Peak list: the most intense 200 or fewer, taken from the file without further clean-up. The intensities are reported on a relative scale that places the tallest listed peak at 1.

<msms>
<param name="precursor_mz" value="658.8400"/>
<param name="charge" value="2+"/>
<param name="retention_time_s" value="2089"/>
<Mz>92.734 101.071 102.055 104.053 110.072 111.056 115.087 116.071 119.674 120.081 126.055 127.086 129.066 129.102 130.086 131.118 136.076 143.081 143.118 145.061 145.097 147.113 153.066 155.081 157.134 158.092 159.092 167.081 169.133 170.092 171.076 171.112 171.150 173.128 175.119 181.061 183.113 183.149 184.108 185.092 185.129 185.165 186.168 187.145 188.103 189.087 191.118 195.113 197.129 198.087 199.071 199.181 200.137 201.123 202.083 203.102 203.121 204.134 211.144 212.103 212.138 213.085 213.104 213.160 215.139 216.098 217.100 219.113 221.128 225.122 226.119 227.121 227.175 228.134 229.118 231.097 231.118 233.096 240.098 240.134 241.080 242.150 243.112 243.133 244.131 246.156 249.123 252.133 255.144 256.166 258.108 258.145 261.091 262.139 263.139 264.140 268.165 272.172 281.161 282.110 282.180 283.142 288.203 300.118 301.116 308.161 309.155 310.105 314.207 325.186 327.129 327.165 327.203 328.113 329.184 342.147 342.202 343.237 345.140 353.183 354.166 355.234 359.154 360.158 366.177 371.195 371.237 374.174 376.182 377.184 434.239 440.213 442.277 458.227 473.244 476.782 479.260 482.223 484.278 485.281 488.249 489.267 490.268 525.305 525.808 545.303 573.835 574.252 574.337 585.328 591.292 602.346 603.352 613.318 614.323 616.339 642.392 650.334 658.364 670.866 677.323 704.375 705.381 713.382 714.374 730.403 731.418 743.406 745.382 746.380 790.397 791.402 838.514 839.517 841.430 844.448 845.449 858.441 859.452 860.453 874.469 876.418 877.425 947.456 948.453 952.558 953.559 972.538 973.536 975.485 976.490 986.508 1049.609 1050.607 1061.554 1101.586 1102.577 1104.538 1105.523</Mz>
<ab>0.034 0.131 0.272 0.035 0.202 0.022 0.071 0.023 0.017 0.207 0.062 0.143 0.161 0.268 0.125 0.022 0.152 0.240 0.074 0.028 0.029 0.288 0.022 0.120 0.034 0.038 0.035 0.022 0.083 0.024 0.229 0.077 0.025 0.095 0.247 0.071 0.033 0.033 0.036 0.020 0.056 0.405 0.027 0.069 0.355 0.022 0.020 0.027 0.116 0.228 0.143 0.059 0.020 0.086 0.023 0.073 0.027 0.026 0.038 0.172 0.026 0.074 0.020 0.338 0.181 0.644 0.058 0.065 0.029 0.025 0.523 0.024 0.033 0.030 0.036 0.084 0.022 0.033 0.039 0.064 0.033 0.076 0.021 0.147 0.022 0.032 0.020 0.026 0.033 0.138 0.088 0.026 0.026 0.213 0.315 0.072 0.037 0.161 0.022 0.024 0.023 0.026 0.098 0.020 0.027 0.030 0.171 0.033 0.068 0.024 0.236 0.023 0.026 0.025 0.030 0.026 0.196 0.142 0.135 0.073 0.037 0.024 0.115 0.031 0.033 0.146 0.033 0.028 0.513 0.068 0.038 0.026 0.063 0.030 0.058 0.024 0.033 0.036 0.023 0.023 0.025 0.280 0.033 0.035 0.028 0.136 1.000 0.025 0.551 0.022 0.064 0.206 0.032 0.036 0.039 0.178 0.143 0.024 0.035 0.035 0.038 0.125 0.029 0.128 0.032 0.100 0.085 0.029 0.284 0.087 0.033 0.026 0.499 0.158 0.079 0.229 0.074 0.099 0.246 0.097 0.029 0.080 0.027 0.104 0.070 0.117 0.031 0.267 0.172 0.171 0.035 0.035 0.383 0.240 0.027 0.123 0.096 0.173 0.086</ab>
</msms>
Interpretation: NTELEQLINDK (very strong, 99%)
Chemical formula: C55H93N15O22
Calculated monoisotopic mass: 1315.6620 Da
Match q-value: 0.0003
Order not shown by the fragments: N1-T2
Peak annotations: 147.113 y1, 262.139 y2, 376.182 y3, 489.267 y4, 602.346 y5, 730.403 y6, 859.452 y7, 972.538 y8, 1101.586 y9, 216.098 b2, 345.140 b3, 458.227 b4, 129.102 y1-H2O, 130.086 y1-NH3, 244.131 y2-H2O, 359.154 y3-NH3, 585.328 y5-NH3, 713.382 y6-NH3, 198.087 b2-H2O, 199.071 b2-NH3, 327.129 b3-H2O, 328.113 b3-NH3, 440.213 b4-H2O, 188.103 a2, 353.183 int(LEQ-H2O), 355.234 int(QLI), 371.195 int(LEQ), 484.278 int(LEQL), 101.071 imm. Q, 102.055 imm. E, 217.100 b2 isotope, 360.158 y3-NH3 isotope, 377.184 y3 isotope, 490.268 y4 isotope, 603.352 y5 isotope, 860.453 y7 isotope, 973.536 y8 isotope
Apparently also in the isolation window: VLEMVEAGAELR [z=2] - 175.119 y1, 213.160 b2, 288.203 y2, 342.202 b3, 473.244 b4, 545.303 y5, 616.339 y6, 745.382 y7, 844.448 y8, 1104.538 y10

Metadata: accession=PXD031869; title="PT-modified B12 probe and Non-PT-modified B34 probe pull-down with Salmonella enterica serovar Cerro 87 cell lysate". Sample from Salmonella enterica subsp. enterica serovar Cerro. The enzyme used for digestion was trypsin. Spectra from Q Exactive.